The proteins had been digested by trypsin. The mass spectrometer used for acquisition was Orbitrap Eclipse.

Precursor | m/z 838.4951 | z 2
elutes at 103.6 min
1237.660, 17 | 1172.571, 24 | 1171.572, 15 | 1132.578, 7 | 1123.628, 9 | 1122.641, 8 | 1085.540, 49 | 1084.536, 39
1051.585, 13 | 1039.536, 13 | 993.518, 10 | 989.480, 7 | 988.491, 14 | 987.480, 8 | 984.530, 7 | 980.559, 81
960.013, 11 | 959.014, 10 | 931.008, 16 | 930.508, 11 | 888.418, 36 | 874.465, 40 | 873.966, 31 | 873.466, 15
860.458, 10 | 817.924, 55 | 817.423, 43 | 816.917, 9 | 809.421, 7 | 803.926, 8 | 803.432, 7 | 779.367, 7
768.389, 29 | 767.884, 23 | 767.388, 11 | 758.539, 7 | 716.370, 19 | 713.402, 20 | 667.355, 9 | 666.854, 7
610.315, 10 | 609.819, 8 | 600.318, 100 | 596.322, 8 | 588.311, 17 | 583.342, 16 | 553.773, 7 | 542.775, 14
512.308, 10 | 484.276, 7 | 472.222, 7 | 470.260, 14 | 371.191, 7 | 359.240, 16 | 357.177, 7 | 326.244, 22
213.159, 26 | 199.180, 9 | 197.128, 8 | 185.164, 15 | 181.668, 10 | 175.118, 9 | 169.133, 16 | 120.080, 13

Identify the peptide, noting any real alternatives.
VILLDAAPAVLPPMGAK (99%)

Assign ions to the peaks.
- y6, 600.318
- y7, 713.402
- y10, 980.559
- y12, 1122.641
- y13, 1237.660
- b2, 213.159
- b3, 326.244
- a2, 185.164
- internal-LDAA, 371.191
Probably mixed in: KRHPDLDENLISDVILGC[Carbamidomethyl]VSPVGDQGGDIAR (4+, m/z 837.18): y1 175.118, y3 359.240, y6 588.311, y7 716.370, y9 888.418, y10 987.480, y11 1084.536, y12 1171.572